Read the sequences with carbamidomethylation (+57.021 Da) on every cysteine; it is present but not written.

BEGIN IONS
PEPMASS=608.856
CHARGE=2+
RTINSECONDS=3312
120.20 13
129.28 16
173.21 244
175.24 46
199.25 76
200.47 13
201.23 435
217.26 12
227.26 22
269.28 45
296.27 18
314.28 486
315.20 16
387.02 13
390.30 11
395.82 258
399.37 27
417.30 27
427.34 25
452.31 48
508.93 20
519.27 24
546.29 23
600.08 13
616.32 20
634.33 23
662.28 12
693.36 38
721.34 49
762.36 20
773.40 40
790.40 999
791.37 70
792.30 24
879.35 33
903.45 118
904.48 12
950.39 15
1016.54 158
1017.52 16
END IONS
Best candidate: TVLIPFENKR, probability 99%
Modified residues: none
Theoretical neutral mass: 1215.6976 Da
Backbone bonds with an ion: 7 of 9
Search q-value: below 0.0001
Measured neutral mass: 1215.697 Da
Peaks accounted for: a2 at 173.21, y1 at 175.24, b2 at 201.23, b3 at 314.28, y6^2 at 395.82, y3 at 417.30, b4 at 427.34, y7^2 at 452.31, y8^2 at 508.93, y4 at 546.29, y5 at 693.36, y6-17 at 773.40, y6 at 790.40, y6+i at 791.37, y7 at 903.45, y7+i at 904.48, y8 at 1016.54, y8+i at 1017.52

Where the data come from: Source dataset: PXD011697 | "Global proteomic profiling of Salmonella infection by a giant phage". Sample from Salmonella phage SPN3US. Recorded for this sample: material: cells; medium: M9CA medium with glucose. The digest was prepared with trypsin. Which instrument? Orbitrap Fusion Lumos. The fragment scans are low resolution (about ±0.5 m/z).